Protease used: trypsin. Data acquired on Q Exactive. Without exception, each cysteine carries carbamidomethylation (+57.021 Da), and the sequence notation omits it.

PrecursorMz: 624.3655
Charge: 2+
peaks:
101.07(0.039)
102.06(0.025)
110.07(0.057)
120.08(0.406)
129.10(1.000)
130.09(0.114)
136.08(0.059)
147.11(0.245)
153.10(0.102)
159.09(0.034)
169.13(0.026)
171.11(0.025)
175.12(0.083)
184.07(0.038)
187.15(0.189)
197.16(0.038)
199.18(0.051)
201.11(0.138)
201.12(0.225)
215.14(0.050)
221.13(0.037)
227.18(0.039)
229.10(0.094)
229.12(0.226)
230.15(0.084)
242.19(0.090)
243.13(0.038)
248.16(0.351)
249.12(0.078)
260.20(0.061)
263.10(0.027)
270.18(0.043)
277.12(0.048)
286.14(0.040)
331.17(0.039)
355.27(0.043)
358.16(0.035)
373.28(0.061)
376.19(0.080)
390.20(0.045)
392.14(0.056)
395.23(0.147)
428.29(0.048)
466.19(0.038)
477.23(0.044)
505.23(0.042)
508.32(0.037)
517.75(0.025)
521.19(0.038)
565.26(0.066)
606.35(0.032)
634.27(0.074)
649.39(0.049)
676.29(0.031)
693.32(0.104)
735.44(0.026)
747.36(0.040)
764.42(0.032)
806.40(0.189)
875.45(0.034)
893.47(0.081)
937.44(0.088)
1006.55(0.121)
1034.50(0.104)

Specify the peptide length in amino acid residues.
Length: 10 residues.

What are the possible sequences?
LKIEDFELLK
Match confidence: almost certain, 99%
Runners-up: none found

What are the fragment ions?
imm E = 102.06, imm F = 120.08, y1-H2O = 129.10, y1-NH3 = 130.09, y1 = 147.11, b2 = 242.19, y2 = 260.20, b3 = 355.27, internal-IED = 358.16, y3 = 373.28, internal-FEL = 390.20, internal-EDF = 392.14, internal-IEDF = 505.23, internal-EDFE = 521.19, y5 = 649.39, y6 = 764.42, b7 = 875.45, y7 = 893.47, y8 = 1006.55

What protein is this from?
non-specific serine/threonine protein kinase (stk-50, Q7RVX6), residues 290 to 299.

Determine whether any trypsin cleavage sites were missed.
The peptide has 1, after K2.

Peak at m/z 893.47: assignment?
The ion at m/z 893.47 is y7, corresponding to the last 7 residues (EDFELLK), charge 1+.

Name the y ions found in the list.
y1, y2, y3, y5, y6, y7 and y8.